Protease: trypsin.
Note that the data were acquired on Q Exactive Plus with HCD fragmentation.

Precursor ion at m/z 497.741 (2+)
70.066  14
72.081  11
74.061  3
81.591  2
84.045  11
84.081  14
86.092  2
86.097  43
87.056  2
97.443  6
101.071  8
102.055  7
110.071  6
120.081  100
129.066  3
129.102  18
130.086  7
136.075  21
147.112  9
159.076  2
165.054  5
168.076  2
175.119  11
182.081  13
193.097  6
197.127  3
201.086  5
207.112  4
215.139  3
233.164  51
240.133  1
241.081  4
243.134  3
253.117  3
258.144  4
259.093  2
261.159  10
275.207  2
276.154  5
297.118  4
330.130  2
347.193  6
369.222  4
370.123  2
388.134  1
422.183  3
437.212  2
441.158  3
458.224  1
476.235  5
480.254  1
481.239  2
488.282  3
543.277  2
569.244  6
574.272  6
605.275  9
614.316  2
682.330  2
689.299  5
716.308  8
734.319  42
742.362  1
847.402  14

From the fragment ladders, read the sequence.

The 2+ precursor ion, m/z 497.741, has neutral mass 993.467 Da.

y series read C-terminus first; origin at water plus a proton (19.018):
y1 147.112: +128.094 = K
y2 276.154: +129.042 = E
y3 347.193: +71.039 = A
y4 476.235: +129.042 = E
y5 605.275: +129.040 = E
y6 734.319: +129.044 = E
y7 847.402: +113.083 = L/I
Delta mass, final y ion to intact peptide (MH+): 147.07 = F

The match is the peptide FLEEEAEK. Its calculated mass is 993.465 Da. Note that the steps do not separate L from I.

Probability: 0.99
Peak labels:
84.045 → E-H2O immonium
84.081 → K-NH3 immonium
86.097 → L/I immonium
102.055 → E immonium
120.081 → F immonium
129.102 → y1-H2O
130.086 → y1-NH3
147.112 → y1
201.086 → internal EA
215.139 → internal LE-CO
233.164 → a2
241.081 → internal EE-H2O
243.134 → internal LE
258.144 → y2-H2O
259.093 → internal EE
261.159 → b2
276.154 → y2
330.130 → internal EEA
347.193 → y3
370.123 → internal EEE-H2O
388.134 → internal EEE
458.224 → y4-H2O
476.235 → y4
605.275 → y5
716.308 → y6-H2O
734.319 → y6
847.402 → y7